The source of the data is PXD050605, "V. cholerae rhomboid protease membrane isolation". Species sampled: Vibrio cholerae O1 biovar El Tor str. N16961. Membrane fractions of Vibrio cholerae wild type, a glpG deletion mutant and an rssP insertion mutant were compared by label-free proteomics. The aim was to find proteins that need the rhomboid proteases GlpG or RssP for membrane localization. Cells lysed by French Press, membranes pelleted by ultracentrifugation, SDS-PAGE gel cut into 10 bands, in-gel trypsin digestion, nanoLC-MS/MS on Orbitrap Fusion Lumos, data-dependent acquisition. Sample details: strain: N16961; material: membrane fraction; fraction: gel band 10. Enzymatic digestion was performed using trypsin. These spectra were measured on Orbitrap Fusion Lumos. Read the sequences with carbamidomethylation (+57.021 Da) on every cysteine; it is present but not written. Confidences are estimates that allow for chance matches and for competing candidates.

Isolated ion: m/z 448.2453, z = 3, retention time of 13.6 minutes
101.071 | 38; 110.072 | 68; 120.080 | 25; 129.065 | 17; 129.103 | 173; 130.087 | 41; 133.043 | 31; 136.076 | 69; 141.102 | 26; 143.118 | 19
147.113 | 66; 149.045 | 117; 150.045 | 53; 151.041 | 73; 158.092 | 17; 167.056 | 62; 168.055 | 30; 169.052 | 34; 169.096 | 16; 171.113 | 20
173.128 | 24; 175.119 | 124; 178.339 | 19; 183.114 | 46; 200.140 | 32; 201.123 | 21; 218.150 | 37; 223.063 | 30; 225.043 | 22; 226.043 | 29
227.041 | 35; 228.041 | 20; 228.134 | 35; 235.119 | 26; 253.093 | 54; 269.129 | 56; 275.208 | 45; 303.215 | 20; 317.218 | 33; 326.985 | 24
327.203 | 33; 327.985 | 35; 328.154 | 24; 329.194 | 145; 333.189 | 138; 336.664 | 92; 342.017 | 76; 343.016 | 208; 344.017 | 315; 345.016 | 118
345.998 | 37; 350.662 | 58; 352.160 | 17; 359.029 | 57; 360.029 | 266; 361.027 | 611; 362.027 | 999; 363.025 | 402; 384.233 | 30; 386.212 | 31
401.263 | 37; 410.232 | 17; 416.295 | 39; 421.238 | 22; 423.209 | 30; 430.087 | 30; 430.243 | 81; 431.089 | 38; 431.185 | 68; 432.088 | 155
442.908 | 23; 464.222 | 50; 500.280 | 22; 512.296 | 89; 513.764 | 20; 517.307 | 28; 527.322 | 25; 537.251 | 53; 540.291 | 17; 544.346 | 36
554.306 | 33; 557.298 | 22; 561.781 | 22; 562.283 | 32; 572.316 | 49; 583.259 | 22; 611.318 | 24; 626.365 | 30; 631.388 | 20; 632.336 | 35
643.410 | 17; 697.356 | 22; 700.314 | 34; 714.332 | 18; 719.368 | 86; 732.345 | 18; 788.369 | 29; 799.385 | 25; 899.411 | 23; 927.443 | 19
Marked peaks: 147.113 [y1]; 218.150 [y2]; 317.218 [y3]; 544.346 [y5]; 643.410 [y6]; 423.209 [b3]; 537.251 [b4]; 269.129 [b4^2+]; 700.314 [b5]; 350.662 [b5^2+]; 799.385 [b6]; 927.443 [b7]; 464.222 [b7^2+]; 513.764 [b8^2+]; 129.103 [y1-H2O]; 130.087 [y1-NH3]; 200.140 [y2-H2O]; 201.123 [y2-NH3]; 527.322 [y5-NH3]; 101.071 [imm(Q)]; 110.072 [imm(H)]; 136.076 [imm(Y)]
Possible peptides:
#1 ERHNYVQVVAK: 90%
Formula: C59H95N19O17
Backbone bonds with an ion: 8 of 10
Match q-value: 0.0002
Protein match: Lipoprotein (VC_0973, Q9KTC9)
Residues: 38-48
Protein's organism: Vibrio cholerae
Measured neutral mass: 1341.714 Da
Residues the ladder does not order: E1-H3